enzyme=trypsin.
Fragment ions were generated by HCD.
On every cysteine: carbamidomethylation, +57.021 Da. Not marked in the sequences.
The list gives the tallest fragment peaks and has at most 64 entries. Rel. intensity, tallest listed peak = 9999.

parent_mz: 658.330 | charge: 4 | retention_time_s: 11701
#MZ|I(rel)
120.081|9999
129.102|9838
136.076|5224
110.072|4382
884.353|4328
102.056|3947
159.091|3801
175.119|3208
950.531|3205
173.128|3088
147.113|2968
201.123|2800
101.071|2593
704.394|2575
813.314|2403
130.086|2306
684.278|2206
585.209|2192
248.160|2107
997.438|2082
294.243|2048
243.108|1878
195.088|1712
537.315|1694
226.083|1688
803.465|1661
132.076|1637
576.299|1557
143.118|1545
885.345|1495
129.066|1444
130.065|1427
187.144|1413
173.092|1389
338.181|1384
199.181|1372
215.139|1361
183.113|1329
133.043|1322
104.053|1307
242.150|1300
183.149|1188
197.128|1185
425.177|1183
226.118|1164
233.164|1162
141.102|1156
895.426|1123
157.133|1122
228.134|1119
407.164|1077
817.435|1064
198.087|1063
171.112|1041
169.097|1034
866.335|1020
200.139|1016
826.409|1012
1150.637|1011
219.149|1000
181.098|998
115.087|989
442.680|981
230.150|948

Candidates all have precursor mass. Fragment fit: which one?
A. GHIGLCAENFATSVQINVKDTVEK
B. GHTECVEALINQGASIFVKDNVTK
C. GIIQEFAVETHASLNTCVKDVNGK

Final answer: B, GHTECVEALINQGASIFVKDNVTK. A count of matched b and y ions gives 2 for A, 16 for B and 2 for C.

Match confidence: 0.90
Explained peaks:
- y(1), 147.11
- y(2), 248.16
- y(5), 576.30
- y(6), 704.39
- y(7), 803.47
- y(8), 950.53
- y(10), 1150.64
- b(2), 195.09
- b(4), 425.18
- b(5), 585.21
- b(6), 684.28
- b(7), 813.31
- b(7)²⁺, 407.16
- b(8), 884.35
- b(8)²⁺, 442.68
- b(9), 997.44
- y(1)-H2O, 129.10
- y(1)-NH3, 130.09
- y(2)-H2O, 230.15
- internal GA, 129.07
- internal SI-CO, 173.13
- internal SI-H2O, 183.11
- internal IN-CO, 200.14
- internal SI, 201.12
- internal IN, 228.13
- internal NQ, 243.11
- imm. Q, 101.07
- imm. E, 102.06
- imm. H, 110.07
- imm. F, 120.08
- imm. C(cam), 133.04